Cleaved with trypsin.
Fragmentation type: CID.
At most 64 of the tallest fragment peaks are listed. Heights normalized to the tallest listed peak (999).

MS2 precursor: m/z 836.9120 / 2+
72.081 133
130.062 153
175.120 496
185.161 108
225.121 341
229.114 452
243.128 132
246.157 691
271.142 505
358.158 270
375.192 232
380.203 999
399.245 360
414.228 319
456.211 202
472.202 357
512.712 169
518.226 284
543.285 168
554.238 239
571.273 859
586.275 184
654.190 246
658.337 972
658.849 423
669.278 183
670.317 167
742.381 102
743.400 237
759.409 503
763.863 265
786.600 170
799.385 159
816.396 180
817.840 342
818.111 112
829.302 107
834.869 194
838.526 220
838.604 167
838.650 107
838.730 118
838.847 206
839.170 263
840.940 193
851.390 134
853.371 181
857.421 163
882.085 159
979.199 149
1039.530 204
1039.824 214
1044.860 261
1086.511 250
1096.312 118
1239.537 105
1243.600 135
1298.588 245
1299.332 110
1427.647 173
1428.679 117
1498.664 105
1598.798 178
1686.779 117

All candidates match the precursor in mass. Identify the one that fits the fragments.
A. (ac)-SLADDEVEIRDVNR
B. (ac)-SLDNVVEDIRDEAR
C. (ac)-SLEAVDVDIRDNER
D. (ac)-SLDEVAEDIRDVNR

Option B. Number of matched b and y ions: 1 for A, 10 for B, 1 for C and 4 for D.

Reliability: 99%
Explained peaks: {"y11++": 658.337, "b5+": 571.273, "y2+": 246.157, "y6+": 759.409, "y1+": 175.120, "b4+": 472.202, "b2-H2O+": 225.121, "b3+": 358.158, "y13-NH3++": 763.863, "b5-NH3+": 554.238, "y3+": 375.192, "b12+": 1427.647, "y7-NH3+": 857.421, "b7+": 799.385, "imm. V": 72.081, "y6-NH3+": 742.381}